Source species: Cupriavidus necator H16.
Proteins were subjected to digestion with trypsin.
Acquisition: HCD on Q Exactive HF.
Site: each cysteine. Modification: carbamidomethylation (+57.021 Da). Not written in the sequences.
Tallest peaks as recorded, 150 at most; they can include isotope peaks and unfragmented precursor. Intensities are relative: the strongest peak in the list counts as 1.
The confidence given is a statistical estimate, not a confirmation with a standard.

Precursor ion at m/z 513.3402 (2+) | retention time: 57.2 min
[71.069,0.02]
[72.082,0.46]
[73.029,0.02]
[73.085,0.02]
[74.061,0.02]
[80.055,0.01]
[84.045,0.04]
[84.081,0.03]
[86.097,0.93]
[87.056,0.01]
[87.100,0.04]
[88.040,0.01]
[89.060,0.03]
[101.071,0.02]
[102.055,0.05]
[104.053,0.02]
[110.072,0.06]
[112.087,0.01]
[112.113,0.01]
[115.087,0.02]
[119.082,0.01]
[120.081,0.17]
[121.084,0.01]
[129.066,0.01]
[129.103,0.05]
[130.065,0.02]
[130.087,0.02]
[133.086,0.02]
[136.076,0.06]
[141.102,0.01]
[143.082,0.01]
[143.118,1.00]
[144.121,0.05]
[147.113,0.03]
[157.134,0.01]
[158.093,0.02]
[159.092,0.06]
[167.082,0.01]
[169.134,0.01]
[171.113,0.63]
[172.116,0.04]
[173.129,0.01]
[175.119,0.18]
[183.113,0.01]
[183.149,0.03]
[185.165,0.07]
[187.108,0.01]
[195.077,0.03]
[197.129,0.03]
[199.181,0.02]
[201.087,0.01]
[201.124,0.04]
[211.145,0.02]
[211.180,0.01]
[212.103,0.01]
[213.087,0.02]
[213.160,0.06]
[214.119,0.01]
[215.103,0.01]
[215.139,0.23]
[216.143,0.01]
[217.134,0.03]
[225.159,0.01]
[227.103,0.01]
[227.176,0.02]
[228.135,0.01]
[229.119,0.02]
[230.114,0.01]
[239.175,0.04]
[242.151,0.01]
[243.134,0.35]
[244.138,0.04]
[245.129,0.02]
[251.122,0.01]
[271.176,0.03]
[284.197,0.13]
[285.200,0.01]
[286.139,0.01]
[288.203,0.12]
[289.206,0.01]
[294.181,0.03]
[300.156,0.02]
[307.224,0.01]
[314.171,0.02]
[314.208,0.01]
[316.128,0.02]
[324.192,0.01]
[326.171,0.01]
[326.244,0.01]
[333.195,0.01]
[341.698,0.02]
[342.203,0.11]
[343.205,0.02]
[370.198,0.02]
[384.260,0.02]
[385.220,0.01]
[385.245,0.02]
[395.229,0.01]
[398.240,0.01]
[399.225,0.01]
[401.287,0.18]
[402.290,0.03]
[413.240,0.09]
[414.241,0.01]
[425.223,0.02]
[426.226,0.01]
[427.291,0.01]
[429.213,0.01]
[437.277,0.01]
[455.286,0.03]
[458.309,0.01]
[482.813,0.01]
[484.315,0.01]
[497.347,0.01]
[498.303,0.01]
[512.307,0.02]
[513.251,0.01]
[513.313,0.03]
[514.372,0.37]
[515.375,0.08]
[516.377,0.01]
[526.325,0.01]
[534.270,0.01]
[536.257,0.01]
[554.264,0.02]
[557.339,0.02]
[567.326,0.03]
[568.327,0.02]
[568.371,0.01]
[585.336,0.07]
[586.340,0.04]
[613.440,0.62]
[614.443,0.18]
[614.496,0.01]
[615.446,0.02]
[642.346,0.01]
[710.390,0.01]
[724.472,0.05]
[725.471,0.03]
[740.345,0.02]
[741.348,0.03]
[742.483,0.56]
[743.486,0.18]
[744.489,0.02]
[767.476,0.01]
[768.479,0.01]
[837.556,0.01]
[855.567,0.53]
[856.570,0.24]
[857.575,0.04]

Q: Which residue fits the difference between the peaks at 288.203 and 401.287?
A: The spacing comes out at 113.084. That corresponds to leucine or isoleucine (L/I), residue mass 113.084.

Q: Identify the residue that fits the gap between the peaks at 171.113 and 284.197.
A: Difference 113.084, in line with leucine or isoleucine (L/I) (residue mass 113.084).

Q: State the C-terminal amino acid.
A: Arginine, i.e. R.

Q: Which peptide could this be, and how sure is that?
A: AVLEVLLLR, secure, 99%

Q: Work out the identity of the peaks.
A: 72.08 imm. V | 73.09 imm. V M+1 | 84.05 imm. E-H2O | 86.10 imm. L/I | 87.10 imm. L/I M+1 | 102.06 imm. E | 112.09 imm. R-NH3 | 143.12 a2+ | 144.12 a2+ M+1 | 158.09 y1-NH3+ | 171.11 b2+ | 172.12 b2+ M+1 | 175.12 y1+ | 185.17 internal VL-CO | 199.18 internal LL-CO | 201.12 internal EV-CO | 213.16 internal VL | 215.14 internal LE-CO | 216.14 internal LE-CO M+1 | 227.18 internal LL | 229.12 internal EV | 243.13 internal LE | 244.14 internal LE M+1 | 271.18 y2-NH3+ | 284.20 b3+ | 285.20 b3+ M+1 | 288.20 y2+ | 289.21 y2+ M+1 | 307.22 y5++ | 324.19 internal VLE-H2O | 326.24 internal VLL | 342.20 internal VLE | 343.21 internal VLE M+1 | 384.26 y3-NH3+ | 385.25 a4+ | 395.23 b4-H2O+ | 401.29 y3+ | 402.29 y3+ M+1 | 413.24 b4+ | 414.24 b4+ M+1 | 455.29 internal LEVL | 497.35 y4-NH3+ | 613.44 y5+ | 614.44 y5+ M+1 | 615.45 y5+ M+2 | 724.47 y6-H2O+ | 725.47 y6-H2O+ M+1 | 742.48 y6+ | 743.49 y6+ M+1 | 744.49 y6+ M+2 | 837.56 y7-H2O+ | 855.57 y7+ | 856.57 y7+ M+1 | 857.58 y7+ M+2
Another precursor seems to contribute: LRDLSPLWEMFK (3+, m/z 512.27): 147.11 y1+ | 294.18 y2+ | 385.22 b3+ | 425.22 y3+ | 498.30 b4+ | 554.26 y4+ | 585.34 b5+ | 740.35 y5+